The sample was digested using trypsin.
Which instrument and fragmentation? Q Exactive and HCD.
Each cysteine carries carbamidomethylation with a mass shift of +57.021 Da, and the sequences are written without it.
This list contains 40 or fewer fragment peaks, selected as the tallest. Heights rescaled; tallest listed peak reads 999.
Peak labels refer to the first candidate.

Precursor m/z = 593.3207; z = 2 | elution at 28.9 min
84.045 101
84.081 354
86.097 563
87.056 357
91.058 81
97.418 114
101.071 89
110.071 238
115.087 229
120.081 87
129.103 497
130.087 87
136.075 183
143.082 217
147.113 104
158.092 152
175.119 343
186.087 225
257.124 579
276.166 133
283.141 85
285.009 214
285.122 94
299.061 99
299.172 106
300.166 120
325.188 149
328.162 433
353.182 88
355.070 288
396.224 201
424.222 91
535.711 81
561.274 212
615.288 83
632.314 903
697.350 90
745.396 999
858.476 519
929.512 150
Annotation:
86.10: imm(L/I)
87.06: imm(N)
115.09: a2
143.08: b2
158.09: y1-NH3
175.12: y1
186.09: internal AN
257.12: b3
299.17: internal NAL
300.17: a4
328.16: b4
424.22: b5-NH3
561.27: y5
615.29: y6-NH3
632.31: y6
745.40: y7
858.48: y8
929.51: y9
Sequence: AANALIANNTGR
Assignment confidence: confident
Could also be: n/a
Modified residues: none | Molecular formula: C48H84N18O17 | Precursor mass error: +0.6 ppm | Cleavages seen: 7 of 11 | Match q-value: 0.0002 | Neutral mass: 1184.627 Da